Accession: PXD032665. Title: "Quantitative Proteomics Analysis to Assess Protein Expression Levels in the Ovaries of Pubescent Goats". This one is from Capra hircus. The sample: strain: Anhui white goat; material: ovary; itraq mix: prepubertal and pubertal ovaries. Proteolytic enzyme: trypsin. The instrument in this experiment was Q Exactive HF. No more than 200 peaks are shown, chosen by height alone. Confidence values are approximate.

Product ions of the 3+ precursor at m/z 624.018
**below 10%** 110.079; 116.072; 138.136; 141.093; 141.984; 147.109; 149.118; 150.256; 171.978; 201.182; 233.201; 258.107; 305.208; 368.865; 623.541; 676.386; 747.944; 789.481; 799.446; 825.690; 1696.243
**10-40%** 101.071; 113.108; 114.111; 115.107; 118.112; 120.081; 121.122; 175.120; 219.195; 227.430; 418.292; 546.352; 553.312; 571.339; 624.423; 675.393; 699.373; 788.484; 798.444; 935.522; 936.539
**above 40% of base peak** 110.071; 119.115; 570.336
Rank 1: [iTRAQ8plex]-IQELFHVEPGLQR - 99%
Mods: an iTRAQ 8-plex tag on the N-terminus; Molecular formula: C78[13C]7H136N23[15N]O23; Monoisotopic mass: 1869.0415 Da; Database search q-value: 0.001; Neutral mass: 1869.032 Da; Order taken from the database: P9-Q12
Ion assignments: 175.120 = y1 | 570.336 = y5 | 699.373 = y6 | 798.444 = y7 | 935.522 = y8 | 418.292 = b1 | 546.352 = b2 | 675.393 = b3 | 788.484 = b4 | 553.312 = y5-NH3 | 258.107 = int(QE) | 101.071 = immonium Q | 110.071 = immonium H | 113.108 = tag reporter | 114.111 = tag reporter | 115.107 = tag reporter | 118.112 = tag reporter | 119.115 = tag reporter | 121.122 = tag reporter | 571.339 = y5+i | 789.481 = b4+i | 799.446 = y7+i